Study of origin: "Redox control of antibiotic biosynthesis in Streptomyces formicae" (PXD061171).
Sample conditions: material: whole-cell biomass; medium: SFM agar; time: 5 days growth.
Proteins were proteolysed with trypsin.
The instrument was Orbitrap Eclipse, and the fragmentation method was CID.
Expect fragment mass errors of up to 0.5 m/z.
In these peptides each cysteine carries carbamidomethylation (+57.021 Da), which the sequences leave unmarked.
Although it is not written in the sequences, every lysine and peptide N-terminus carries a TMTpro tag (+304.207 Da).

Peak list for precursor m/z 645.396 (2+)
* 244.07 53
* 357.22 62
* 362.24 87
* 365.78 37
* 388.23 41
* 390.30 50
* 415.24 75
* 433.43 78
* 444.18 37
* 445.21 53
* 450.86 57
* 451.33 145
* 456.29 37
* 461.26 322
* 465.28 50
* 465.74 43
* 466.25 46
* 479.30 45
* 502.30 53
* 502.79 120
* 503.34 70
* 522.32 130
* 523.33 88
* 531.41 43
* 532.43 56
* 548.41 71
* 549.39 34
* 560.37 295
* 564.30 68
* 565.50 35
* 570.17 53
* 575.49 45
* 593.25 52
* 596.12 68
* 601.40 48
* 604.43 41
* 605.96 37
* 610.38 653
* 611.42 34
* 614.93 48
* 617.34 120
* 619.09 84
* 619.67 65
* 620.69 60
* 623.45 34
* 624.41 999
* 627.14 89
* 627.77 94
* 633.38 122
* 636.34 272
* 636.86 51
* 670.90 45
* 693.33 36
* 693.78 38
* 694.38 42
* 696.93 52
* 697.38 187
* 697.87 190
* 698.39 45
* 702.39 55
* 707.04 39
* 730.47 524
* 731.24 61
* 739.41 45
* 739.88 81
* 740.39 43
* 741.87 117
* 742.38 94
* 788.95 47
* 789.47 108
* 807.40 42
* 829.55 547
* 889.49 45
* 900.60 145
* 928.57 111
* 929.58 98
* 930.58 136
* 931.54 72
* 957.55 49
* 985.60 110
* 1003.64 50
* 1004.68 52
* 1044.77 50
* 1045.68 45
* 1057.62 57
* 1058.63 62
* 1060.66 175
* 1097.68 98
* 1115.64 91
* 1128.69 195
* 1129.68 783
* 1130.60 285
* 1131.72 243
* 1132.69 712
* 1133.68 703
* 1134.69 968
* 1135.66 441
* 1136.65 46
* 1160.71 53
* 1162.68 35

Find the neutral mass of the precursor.
The expression (m/z − 1.00728) × 2 evaluates to 1288.777 Da.

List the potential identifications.
GVVGIVAGSAR 0.99

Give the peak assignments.
b1 at 362.24; y4 at 390.30; y5-NH3 at 444.18; y5 at 461.26; a3 at 532.43; y6 or b3 at 560.37; b4 at 617.34; precursor-H2O^2+ at 636.34; y8 at 730.47; y9 or b6 at 829.55; b7 at 900.60; y10 at 928.57; b8 at 957.55; b9 at 1044.77; b10-H2O at 1097.68; b10 at 1115.64

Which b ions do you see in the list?
b1, b4, b7, b8, b9 and b10.

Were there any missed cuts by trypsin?
None were missed.